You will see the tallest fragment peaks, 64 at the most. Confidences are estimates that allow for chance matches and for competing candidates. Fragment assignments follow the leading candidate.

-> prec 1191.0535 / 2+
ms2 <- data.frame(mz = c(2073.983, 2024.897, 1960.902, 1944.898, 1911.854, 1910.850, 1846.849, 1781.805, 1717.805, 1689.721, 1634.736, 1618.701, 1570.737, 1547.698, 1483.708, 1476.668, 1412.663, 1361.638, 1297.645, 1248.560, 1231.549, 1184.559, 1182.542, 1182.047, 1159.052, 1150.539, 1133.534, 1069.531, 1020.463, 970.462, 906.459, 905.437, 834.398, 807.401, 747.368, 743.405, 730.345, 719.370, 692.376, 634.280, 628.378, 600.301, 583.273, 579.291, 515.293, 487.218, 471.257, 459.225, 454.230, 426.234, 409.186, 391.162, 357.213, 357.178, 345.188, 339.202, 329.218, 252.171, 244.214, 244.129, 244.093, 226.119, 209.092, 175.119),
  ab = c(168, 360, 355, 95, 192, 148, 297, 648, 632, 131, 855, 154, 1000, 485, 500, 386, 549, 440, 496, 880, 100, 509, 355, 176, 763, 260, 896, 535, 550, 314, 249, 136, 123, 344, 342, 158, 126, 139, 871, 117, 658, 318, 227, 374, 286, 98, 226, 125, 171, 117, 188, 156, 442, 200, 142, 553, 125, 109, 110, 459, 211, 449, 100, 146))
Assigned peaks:
* 175.119 = y1
* 409.186 = y3
* 579.291 = y5
* 692.376 = y6
* 807.401 = y7
* 970.462 = y8
* 1361.638 = y11
* 1476.668 = y12
* 1547.698 = y13
* 1634.736 = y14
* 1781.805 = y15
* 1910.850 = y16
* 2024.897 = y17
* 244.129 = b2
* 357.213 = b3
* 471.257 = b4
* 600.301 = b5
* 747.368 = b6
* 834.398 = b7
* 905.437 = b8
* 1020.463 = b9
* 1689.721 = b14
* 345.188 = y3-CH4SO
* 515.293 = y5-CH4SO
* 628.378 = y6-CH4SO
* 743.405 = y7-CH4SO
* 1069.531 = y9-CH4SO
* 1184.559 = y10-CH4SO
* 1297.645 = y11-CH4SO
* 1412.663 = y12-CH4SO
* 1483.708 = y13-CH4SO
* 1570.737 = y14-CH4SO
* 1717.805 = y15-CH4SO
* 1846.849 = y16-CH4SO
* 1960.902 = y17-CH4SO
* 2073.983 = y18-CH4SO
* 226.119 = b2-H2O
* 339.202 = b3-H2O
* 454.230 = b4-NH3
* 583.273 = b5-NH3
* 730.345 = b6-NH3
* 1231.549 = b11-NH3
* 329.218 = a3
* 719.370 = a6
* 1159.052 = precursor-CH4SO++
* 1182.047 = precursor-H2O++
* 1182.542 = precursor-NH3++
* 244.093 = NE internal
* 357.178 = LNE internal
* 391.162 = NEF internal
* 1911.854 = y16 isotope
Best match: DKLNEFSADIDYYDLGIM[Oxidation]SR [confident]
Chemical formula: C104H157N25O37S
Precursor mass error: +1.3 ppm
Intensity explained: 85%
Backbone bonds with an ion: 14 of 19
Termini: one end was not made by the enzyme
Residues the ladder does not order: D1-K2, I10-Y12, G16-I17, M18-S19

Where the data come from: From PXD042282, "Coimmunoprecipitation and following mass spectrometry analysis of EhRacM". Species of origin: Entamoeba histolytica HM-1:IMSS. Sample conditions: strain: HM-1:IMSS; material: trophozoites; genotype: HA-EhRacM overexpression; treatment: DSP crosslinking; medium: BIS medium; extract: anti-HA co-immunoprecipitation eluate. The proteins underwent trypsin digestion. Spectra from Orbitrap Fusion Lumos.